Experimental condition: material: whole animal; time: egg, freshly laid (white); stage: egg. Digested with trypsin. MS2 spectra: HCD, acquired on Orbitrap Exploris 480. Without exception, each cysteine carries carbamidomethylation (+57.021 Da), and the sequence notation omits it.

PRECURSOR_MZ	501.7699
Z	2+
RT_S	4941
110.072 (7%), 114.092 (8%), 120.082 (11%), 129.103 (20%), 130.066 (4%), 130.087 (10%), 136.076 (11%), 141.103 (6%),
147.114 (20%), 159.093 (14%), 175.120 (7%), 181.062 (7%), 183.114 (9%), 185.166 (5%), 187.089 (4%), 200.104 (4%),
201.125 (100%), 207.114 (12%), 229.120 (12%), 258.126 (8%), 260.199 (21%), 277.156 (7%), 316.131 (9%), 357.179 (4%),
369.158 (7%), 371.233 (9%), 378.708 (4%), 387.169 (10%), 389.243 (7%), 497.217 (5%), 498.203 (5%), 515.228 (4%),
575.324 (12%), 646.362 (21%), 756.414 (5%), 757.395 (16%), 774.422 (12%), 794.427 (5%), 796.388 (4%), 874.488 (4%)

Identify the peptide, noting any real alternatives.
1. DLQAWELK | 99%

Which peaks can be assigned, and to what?
mz,ion
201.125,a2
646.362,y5
260.199,y2
129.103,y1-H2O
147.114,y1
757.395,y6-NH3
159.093,imm W
774.422,y6
229.120,b2
575.324,y4
130.087,y1-NH3
387.169,internal AWE
316.131,internal WE
371.233,y3-H2O
258.126,internal AW
389.243,y3
369.158,internal AWE-H2O
756.414,y6-H2O
378.708,y6-H2O++
357.179,b3
200.104,internal QA
515.228,internal QAWE